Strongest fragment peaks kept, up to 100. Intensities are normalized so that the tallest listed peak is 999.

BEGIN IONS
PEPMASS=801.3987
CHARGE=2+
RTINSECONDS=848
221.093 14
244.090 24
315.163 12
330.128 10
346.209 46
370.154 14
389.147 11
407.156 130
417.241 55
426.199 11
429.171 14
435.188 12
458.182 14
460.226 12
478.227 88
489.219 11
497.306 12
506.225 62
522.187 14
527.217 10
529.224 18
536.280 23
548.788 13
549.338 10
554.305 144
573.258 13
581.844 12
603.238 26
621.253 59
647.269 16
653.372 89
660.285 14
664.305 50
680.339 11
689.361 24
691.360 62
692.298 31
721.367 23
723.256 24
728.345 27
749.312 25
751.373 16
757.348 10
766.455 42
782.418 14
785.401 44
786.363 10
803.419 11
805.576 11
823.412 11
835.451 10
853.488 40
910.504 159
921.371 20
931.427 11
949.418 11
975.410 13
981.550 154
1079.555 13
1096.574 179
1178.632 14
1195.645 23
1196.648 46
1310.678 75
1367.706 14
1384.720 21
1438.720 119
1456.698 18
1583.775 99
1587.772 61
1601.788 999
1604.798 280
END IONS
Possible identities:
- YGADVDAGSIVHAAQK - 99%
Intensity explained: 72%
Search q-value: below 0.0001
Ions assigned:
* 1601.788 = prec
* 1096.574 = y11
* 910.504 = y9
* 981.550 = y10
* 554.305 = y5
* 407.156 = b4
* 1438.720 = y15
* 653.372 = y6
* 478.227 = a5
* 1310.678 = y13
* 506.225 = b5
* 691.360 = y14++
* 621.253 = b6
* 417.241 = y4
* 664.305 = b14++
* 346.209 = y3
* 766.455 = y7
* 853.488 = y8
* 692.298 = b7
* 728.345 = b15++
* 603.238 = b6-H2O
* 749.312 = b8
* 1195.645 = y12
* 1178.632 = y12-NH3
* 221.093 = b2
* 548.788 = y11++
* 1079.555 = y11-NH3
* 389.147 = b4-H2O
* 949.418 = b10
* 931.427 = b10-H2O
* 330.128 = int(DVD)

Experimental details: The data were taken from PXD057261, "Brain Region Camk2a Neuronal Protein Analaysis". Taxon: Mus musculus. Conditions of this sample: extract: BONCAT-labelled protein enrichment (DBCO beads). The protein sample was treated with trypsin for digestion. Spectra from timsTOF Pro.